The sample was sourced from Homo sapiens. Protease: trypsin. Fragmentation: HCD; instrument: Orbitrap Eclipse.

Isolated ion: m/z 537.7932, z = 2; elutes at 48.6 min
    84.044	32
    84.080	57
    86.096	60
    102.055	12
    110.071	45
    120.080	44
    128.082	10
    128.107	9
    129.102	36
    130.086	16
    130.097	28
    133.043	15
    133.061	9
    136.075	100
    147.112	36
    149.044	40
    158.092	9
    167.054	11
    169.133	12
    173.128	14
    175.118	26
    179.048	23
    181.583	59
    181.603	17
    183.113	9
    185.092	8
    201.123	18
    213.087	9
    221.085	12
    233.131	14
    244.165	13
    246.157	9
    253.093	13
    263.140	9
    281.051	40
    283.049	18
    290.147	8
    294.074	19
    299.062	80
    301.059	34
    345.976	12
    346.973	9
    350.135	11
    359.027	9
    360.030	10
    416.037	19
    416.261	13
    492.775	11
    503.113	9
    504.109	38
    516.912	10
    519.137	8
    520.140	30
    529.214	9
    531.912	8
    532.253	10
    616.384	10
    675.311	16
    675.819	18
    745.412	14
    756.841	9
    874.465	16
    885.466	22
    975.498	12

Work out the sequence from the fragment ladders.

Since the precursor at m/z 537.7932 has charge 2+, its neutral mass is 1073.572 Da.

y ladder as read from the C-terminus, with water plus a proton (19.018) as the base:
y1 175.118: +156.100 = R
y2 246.157: +71.039 = A
y4 416.261: +170.104 = a gap consistent with A + V, or G + L/I
y6 616.384: +200.123 = a gap consistent with L/I + S, or T + V
y7 745.412: +129.028 = E
y8 874.465: +129.053 = E
y9 975.498: +101.033 = T
End of the y ladder to MH+: 99.08 = V

Together the steps give VTEE<200.123><170.104>AR, with each open stretch written as its mass.

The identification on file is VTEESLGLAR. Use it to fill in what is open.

- SL: calculated 200.116, observed 200.123
- GL: calculated 170.106, observed 170.104
Calculated mass 1073.572 Da; observed 1073.572 Da.

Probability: 99%
Annotated peaks: 175.118 = y1 | 246.157 = y2 | 416.261 = y4 | 616.384 = y6 | 745.412 = y7 | 874.465 = y8 | 975.498 = y9 | 201.123 = b2 | 158.092 = y1-NH3 | 183.113 = b2-H2O | 173.128 = a2 | 84.044 = immonium E-H2O | 86.096 = immonium L/I | 102.055 = immonium E